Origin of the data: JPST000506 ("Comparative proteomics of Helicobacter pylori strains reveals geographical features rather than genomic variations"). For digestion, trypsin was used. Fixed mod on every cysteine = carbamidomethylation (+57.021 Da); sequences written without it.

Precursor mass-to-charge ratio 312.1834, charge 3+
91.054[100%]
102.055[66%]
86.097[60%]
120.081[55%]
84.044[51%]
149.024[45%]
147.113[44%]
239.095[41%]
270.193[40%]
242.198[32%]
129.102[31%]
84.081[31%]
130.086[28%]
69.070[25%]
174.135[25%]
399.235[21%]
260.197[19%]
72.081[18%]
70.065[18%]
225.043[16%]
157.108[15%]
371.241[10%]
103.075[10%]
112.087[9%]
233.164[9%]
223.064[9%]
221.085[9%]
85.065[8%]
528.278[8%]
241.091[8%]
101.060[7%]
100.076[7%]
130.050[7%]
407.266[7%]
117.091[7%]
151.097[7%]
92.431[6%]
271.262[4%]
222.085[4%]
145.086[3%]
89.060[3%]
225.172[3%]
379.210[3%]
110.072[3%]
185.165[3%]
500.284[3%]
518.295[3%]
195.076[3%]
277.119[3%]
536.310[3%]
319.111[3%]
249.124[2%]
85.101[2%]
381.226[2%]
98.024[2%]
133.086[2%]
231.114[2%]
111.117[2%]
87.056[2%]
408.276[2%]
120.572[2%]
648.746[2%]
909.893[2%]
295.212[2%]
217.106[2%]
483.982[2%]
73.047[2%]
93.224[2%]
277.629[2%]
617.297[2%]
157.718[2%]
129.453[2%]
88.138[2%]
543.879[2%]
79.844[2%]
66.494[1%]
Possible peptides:
1. RIEEFLK - 99%
Formula: C43H71N11O12
Calculated monoisotopic mass: 933.5284 Da
Share of listed intensity explained: 52%
Cleavages seen: 5 of 6
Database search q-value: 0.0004
Protein: Glutamate--tRNA ligase 1 (gltX1, Q9ZLZ7)
Residues: 456-462
Observed mass: 933.528 Da
Identified fragments: y1 = 147.113; y2 = 260.197; y3 = 407.266; y4 = 536.310; b2 = 270.193; b3 = 399.235; b4 = 528.278; y1-H2O = 129.102; y1-NH3 = 130.086; y4-H2O = 518.295; b3-H2O = 381.226; a2 = 242.198; a3 = 371.241; a4 = 500.284; imm E-H2O = 84.044; imm K-NH3 = 84.081; imm L/I = 86.097; imm E = 102.055; imm R-NH3 = 112.087; imm F = 120.081